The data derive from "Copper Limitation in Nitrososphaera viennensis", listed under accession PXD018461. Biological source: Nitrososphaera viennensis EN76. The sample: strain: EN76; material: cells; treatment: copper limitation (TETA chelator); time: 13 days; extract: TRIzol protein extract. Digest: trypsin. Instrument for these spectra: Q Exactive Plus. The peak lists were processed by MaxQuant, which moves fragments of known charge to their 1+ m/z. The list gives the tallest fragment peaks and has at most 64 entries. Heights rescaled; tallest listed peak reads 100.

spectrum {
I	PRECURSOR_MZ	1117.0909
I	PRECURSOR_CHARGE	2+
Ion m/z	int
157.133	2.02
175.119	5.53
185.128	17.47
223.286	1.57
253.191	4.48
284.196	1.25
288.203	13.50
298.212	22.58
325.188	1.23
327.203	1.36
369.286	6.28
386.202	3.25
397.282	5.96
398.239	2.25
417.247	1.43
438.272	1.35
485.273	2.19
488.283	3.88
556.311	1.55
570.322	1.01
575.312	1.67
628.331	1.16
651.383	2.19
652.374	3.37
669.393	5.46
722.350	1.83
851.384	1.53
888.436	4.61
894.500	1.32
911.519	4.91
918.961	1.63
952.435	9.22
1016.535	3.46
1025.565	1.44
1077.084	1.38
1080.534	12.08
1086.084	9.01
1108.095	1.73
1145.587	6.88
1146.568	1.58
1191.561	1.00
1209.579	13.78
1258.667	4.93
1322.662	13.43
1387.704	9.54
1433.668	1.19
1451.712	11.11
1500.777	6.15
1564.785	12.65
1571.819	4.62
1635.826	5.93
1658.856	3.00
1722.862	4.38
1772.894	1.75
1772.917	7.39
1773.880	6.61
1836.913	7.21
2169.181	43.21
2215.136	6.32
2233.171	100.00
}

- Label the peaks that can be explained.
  {"175.119": "y1 +R", "288.203": "y2 +I", "417.247": "y3 +E", "488.283": "y4 +A", "575.312": "y5 +S", "722.350": "y6 +M(+15.99)", "851.384": "y7 +E", "952.435": "y8 +T", "1080.534": "y9 +K", "1209.579": "y10 +E", "1322.662": "y11 +I", "1451.712": "y12 +E", "1564.785": "y13 +L", "1635.826": "y14 +A", "1722.862": "y15 +S", "1836.913": "y16 +N", "918.961": "y16^2", "185.128": "b2 +IA", "298.212": "b3 +L", "397.282": "b4 +V", "669.393": "b7 +NSA", "911.519": "b9 +LE", "1658.856": "b15", "888.436": "y8-CH4SO", "1016.535": "y9-CH4SO", "1145.587": "y10-CH4SO", "1191.561": "y10-H2O", "1258.667": "y11-CH4SO", "1387.704": "y12-CH4SO", "1571.819": "y14-CH4SO", "1772.894": "y16-CH4SO", "651.383": "b7-H2O", "652.374": "b7-NH3", "894.500": "b9-NH3", "157.133": "a2", "369.286": "a4", "1108.095": "precursor-H2O^2", "2233.171": "precursor", "284.196": "int(ALV)", "327.203": "int(LVN)", "386.202": "int(NSAL)", "398.239": "int(ALVN)"}

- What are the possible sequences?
  IALVNSALEIEKTEM(+15.99)SAEIR
Confidence: very high, 99%
Other possibilities: -